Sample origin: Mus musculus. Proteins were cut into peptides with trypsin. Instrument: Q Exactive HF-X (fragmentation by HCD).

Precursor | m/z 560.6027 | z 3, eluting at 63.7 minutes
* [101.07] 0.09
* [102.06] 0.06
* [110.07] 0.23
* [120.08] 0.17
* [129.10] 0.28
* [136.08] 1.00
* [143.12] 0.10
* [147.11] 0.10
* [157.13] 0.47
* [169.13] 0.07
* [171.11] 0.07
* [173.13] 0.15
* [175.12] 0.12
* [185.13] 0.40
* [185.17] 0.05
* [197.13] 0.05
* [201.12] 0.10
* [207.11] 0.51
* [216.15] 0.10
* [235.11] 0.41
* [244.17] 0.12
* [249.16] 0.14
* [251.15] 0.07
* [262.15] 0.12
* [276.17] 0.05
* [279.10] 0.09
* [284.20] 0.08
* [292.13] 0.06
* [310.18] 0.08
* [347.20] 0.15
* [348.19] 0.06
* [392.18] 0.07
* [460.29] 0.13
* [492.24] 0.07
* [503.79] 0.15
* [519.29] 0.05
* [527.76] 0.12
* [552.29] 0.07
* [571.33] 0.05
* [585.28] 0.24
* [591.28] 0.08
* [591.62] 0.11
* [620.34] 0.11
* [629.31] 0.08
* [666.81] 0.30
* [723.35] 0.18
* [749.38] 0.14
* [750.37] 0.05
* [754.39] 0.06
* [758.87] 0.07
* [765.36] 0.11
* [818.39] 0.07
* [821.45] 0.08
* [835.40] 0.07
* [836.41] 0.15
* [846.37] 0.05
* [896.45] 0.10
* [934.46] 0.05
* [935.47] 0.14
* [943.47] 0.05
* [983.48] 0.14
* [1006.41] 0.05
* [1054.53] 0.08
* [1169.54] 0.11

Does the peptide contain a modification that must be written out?
No reportable modification.

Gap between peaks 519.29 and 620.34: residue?
The observed gap, 101.05, agrees with the residue mass of threonine (T), 101.05.

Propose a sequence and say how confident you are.
YALYDASFETKESR
ID confidence: secure

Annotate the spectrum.
immonium E: 102.06
immonium F: 120.08
immonium Y: 136.08
internal-AL-CO: 157.13
y1: 175.12
internal-AL: 185.13
a2: 207.11
b2: 235.11
y2: 262.15
internal-YD: 279.10
b3: 348.19
internal-LYD: 392.18
y8++: 492.24
y4: 519.29
y9++: 527.76
y10++: 585.28
y5: 620.34
y11++: 666.81
y12++: 723.35
y6: 749.38
y13++: 758.87
y7: 896.45
y8: 983.48
y9: 1054.53
y10: 1169.54

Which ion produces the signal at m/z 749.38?
The ion observed at m/z 749.38 is y6. It represents the last 6 residues (ETKESR), charge 1+.